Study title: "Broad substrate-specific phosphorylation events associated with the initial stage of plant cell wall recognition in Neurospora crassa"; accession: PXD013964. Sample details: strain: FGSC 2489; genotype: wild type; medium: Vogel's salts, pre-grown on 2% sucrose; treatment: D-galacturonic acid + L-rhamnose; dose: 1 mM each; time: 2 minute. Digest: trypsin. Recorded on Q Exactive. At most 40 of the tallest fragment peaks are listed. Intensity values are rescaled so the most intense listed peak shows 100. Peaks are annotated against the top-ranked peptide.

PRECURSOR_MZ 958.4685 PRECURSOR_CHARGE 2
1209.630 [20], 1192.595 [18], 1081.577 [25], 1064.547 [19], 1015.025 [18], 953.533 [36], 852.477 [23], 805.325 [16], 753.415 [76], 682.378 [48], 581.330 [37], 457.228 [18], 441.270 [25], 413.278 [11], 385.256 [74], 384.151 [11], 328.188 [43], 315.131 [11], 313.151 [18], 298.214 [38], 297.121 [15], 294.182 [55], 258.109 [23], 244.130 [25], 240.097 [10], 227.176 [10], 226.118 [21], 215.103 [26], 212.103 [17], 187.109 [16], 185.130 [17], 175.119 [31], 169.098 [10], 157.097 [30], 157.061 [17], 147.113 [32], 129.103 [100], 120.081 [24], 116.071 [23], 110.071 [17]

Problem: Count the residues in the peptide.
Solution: The peptide has 19 residues.

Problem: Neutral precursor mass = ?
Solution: That works out to 1914.922 Da: (m/z − 1.00728) × 2.

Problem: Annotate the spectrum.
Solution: y1 at 147.11, y2 at 294.18, y5 at 581.33, y6 at 682.38, y7 at 753.42, y8 at 852.48, y9 at 953.53, b2 at 157.10, b3 at 244.13, b3-18 at 226.12, b4-18 at 313.15, a2 at 129.10, VS-18 internal at 169.10, VS internal at 187.11, F immonium at 120.08

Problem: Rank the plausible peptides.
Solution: GVSSTSGMQQTVATSSLFK (prob. 0.90)

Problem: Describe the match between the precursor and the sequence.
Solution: The deviation from the calculated m/z of 958.4751 is -6.9 ppm.

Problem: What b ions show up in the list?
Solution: b2 and b3.

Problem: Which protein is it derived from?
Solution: Diphosphomevalonate decarboxylase (NCU11381, A7UX64), residues 209 to 227.

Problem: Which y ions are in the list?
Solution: y1, y2, y5, y6, y7, y8 and y9.